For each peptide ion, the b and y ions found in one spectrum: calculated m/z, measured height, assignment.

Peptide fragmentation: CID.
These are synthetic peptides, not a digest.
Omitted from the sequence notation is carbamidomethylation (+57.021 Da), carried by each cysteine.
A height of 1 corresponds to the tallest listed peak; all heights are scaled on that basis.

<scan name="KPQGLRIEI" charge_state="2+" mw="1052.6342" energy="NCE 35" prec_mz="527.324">
<productMz>226.155 340.714 354.214 374.229 397.256 411.235 414.751 461.777 463.277 643.414 680.420 700.435 793.504 828.494 922.547 925.547</productMz>
<y>0.160 0.050 0.030 0.020 0.100 0.020 0.030 0.350 1.000 0.030 0.040 0.350 0.030 0.280 0.010 0.570</y>
<label>"b2" "b6^2" "b3" "y3" "b7^2" "b4" "y7^2" "b8^2" "y8^2" "y5" "b6" "y6" "b7" "y7" "b8" "y8"</label>
</scan>

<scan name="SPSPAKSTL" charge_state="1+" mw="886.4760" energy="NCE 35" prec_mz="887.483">
<productMz>440.214 448.277 519.314 568.309 616.366 655.341 703.398 756.389 800.451</productMz>
<y>0.130 0.190 0.030 0.420 1.000 0.160 0.530 0.300 0.030</y>
<label>"b5" "y4" "y5" "b6" "y6" "b7" "y7" "b8" "y8"</label>
</scan>

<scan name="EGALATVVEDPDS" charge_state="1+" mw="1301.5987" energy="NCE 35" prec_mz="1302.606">
<productMz>442.230 543.277 642.346 661.268 741.414 760.336 861.384 870.457 932.421 985.484 1045.505 1082.536 1116.542 1197.563</productMz>
<y>0.020 0.030 0.180 0.070 0.210 0.070 0.080 0.180 0.050 1.000 0.020 0.050 0.020 0.250</y>
<label>"b5" "b6" "b7" "y6" "b8" "y7" "y8" "b9" "y9" "b10" "y10" "b11" "y11" "b12"</label>
</scan>

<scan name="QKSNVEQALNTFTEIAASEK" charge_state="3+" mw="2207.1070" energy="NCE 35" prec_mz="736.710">
<productMz>276.155 363.187 424.722 434.225 443.225 499.767 505.262 548.780 556.788 557.304 605.801 607.312 618.346 662.343 680.846 686.347 697.862 747.388 761.891 795.892 814.405 826.412 848.436 852.434 885.442 887.952 923.471 932.968 966.987 976.484 995.504 998.527 1031.508 1096.552 1112.569 1210.595 1213.617 1323.679</productMz>
<y>0.042 0.333 0.042 0.667 0.208 0.417 0.458 0.208 0.208 0.250 0.125 0.417 0.292 0.292 0.542 0.167 0.042 0.375 0.042 0.208 0.208 0.083 1.000 0.292 0.167 0.583 0.542 0.042 0.167 0.083 0.708 0.208 0.167 0.417 0.083 0.583 0.083 0.042</y>
<label>"y2" "y3" "y8^2" "y4" "b8^2" "b9^2" "y5" "y10^2" "b10^2" "b5" "y11^2" "b11^2" "y6" "y12^2" "b12^2" "b6" "y13^2" "y7" "y14^2" "b14^2" "b7" "y15^2" "y8" "b15^2" "b8" "b16^2" "b17^2" "y17^2" "b18^2" "y18^2" "y9" "b9" "b19^2" "y10" "b10" "y11" "b11" "y12"</label>
</scan>

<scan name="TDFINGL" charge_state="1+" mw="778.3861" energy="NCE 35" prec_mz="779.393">
<productMz>303.166 364.150 416.250 477.234 563.319 591.277 648.299 678.346</productMz>
<y>0.165 0.879 0.165 0.934 0.549 1.000 0.527 0.022</y>
<label>"y3" "b3" "y4" "b4" "y5" "b5" "b6" "y6"</label>
</scan>

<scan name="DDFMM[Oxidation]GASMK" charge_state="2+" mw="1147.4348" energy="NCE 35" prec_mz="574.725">
<productMz>231.061 278.153 365.185 378.130 386.164 436.222 459.698 493.244 509.170 517.211 640.279 656.205 713.227 771.320 784.264 871.296 918.388 1002.337 1033.415</productMz>
<y>0.116 0.058 0.279 0.221 0.035 0.047 0.570 0.337 0.849 0.105 1.000 0.174 0.047 0.628 0.128 0.058 0.326 0.081 0.035</y>
<label>"b2" "y2" "y3" "b3" "y7^2" "y4" "y8^2" "y5" "b4" "y9^2" "y6" "b5" "b6" "y7" "b7" "b8" "y8" "b9" "y9"</label>
</scan>

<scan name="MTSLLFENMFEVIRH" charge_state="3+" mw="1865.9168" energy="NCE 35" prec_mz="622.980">
<productMz>233.095 312.178 425.262 433.212 523.266 524.330 546.296 587.787 653.373 661.322 717.864 774.406 817.922 868.445</productMz>
<y>0.050 0.010 0.010 0.020 0.030 0.020 0.040 0.040 0.020 0.360 0.370 0.130 1.000 0.380</y>
<label>"b2" "y2" "y3" "b4" "y8^2" "y4" "b5" "y9^2" "y5" "y10^2" "y11^2" "y12^2" "y13^2" "y14^2"</label>
</scan>